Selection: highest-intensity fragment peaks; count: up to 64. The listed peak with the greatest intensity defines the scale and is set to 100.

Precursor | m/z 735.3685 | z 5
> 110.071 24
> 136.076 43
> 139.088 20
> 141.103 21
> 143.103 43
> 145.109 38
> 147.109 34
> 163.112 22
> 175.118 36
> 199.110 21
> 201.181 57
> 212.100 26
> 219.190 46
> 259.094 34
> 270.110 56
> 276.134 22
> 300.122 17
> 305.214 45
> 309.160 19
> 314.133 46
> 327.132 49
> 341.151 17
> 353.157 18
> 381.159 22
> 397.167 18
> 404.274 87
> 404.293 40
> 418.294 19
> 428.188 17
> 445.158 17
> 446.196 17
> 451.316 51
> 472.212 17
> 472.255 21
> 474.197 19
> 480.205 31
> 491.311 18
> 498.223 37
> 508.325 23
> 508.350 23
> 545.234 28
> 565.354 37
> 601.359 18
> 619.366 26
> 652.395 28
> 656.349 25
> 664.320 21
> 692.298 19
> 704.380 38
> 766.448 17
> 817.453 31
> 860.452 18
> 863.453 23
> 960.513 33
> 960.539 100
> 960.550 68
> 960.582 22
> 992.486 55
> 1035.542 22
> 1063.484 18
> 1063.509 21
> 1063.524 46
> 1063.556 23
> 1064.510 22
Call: (itraq8)-VSQNGSNAPGDGFAFFIAPTDTTIPPNSGGK(itraq8), 0.90
PTMs: an iTRAQ 8-plex tag on the N-terminus and an iTRAQ 8-plex tag on K31
Formula: C149[13C]14H250N42[15N]2O52
Explained intensity: 35%
Observed mass: 3671.806 Da
Order taken from the database: N4-F15, F16-I24
Annotation:
- y7, 960.539
- b1, 404.274
- internal-PGD, 270.110
- y1, 451.316
- internal-PTD, 314.133
- whole tag, 305.214
- y3, 565.354
- y16++, 960.513
- y4, 652.395
- internal-PGDGFA, 545.234
- b3, 619.366
- y2, 508.350
- internal-GFA, 276.134
- y7-NH3++, 472.255
- internal-PGDGF, 474.197
- b3-H2O, 601.359
- b6-NH3, 860.452
- b2, 491.311
- y5, 766.448

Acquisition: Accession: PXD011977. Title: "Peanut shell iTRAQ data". Sampled organism(s): Arachis hypogaea. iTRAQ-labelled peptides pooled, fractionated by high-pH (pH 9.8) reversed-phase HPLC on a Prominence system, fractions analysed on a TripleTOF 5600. Sample details: run type: fraction series; material: shell; extract: high-pH reversed-phase peptide fraction; itraq channels: mixed treatment conditions. Protease: trypsin. For these measurements the instrument was TripleTOF 5600.